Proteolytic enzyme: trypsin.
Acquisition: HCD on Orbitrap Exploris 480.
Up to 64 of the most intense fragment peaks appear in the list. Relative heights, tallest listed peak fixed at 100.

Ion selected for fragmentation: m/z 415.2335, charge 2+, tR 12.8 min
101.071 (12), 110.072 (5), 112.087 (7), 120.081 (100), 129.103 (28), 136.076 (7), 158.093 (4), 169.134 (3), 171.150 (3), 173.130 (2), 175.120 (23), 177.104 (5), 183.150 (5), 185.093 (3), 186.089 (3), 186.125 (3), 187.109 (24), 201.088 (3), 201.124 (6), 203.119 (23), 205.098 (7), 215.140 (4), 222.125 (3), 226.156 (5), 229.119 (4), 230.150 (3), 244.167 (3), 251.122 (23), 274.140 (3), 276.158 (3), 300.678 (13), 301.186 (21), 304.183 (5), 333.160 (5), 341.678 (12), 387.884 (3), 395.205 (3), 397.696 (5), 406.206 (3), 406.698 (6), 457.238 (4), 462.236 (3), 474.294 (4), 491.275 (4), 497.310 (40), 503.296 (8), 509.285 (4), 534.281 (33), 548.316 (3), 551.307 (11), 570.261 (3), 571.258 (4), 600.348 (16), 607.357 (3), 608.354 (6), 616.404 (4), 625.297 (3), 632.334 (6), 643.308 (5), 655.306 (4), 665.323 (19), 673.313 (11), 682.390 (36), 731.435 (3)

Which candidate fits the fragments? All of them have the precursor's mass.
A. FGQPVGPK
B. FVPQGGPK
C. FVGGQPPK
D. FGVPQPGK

Result: A, FGQPVGPK.

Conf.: 95%
Explained peaks: y2 244.17, y3 301.19, y5 497.31, y7 682.39, b2 205.10, b3 333.16, y1-H2O 129.10, y2-H2O 226.16, a2 177.10, immonium Q 101.07, immonium F 120.08